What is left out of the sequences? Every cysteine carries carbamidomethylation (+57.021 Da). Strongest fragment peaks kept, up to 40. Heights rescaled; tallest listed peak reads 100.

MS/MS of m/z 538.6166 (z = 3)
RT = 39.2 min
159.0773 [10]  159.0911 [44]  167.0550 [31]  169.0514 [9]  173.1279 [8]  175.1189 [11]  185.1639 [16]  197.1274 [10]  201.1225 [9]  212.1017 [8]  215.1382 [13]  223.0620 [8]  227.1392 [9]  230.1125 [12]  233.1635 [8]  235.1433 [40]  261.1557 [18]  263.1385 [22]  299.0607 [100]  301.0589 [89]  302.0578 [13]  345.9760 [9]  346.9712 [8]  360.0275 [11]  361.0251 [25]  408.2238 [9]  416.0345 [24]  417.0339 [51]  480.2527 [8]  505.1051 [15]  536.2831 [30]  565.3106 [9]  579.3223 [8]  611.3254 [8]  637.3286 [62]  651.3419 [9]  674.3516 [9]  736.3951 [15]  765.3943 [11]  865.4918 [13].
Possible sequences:
1. YVLTGASWVTGAFNK, 90%
Chemical formula: C76H112N18O21 | Matched intensity: 33% | Residues whose order the peaks leave open: Y1-V2, L3-W8, G11-A12, N14-K15
Ions assigned: 261.16 = y(2)+, 408.22 = y(3)+, 536.28 = y(5)+, 637.33 = y(6)+, 736.40 = y(7)+, 263.14 = b(2)+, 674.35 = b(7)-H2O+, 235.14 = a(2)+, 212.10 = internal-TGA-H2O, 230.11 = internal-TGA, 159.09 = immonium W

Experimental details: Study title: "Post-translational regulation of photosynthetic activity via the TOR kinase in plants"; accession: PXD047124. The analysed material came from Nicotiana benthamiana. Recorded for this sample: material: leaf; treatment: biotin labelling; extract: streptavidin enrichment of biotinylated proteins. The proteins had been digested by trypsin. These are HCD spectra acquired on Q Exactive.